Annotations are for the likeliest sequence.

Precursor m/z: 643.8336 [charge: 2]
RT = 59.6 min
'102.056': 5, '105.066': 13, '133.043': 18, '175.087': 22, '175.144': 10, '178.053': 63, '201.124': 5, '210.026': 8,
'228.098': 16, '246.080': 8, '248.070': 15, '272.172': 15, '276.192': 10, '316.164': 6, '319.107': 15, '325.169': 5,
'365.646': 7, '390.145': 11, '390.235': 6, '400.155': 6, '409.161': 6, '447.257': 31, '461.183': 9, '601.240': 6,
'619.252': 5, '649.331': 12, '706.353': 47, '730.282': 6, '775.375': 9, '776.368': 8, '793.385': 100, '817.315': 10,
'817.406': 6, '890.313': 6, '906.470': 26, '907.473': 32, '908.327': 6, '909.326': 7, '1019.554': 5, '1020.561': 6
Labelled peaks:
- y7, 817.406
- a1, 102.056
- a2, 201.124
Top hit: EVQLEELEAAR
Conf.: 0.60
Lower-ranked matches: another sequence or form (prob. 0.40)
Neutral mass: 1285.653 Da

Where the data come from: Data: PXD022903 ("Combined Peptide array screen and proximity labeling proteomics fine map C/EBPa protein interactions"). The sample comes from Homo sapiens. The sample: strain: NB4; material: cells; genotype: BirA* ligase only (control); extract: neutravidin pulldown of biotinylated proteins; method: BioID, label-free DDA, Q Exactive HF-X. The digest was prepared with trypsin. Fragment ions were generated by HCD.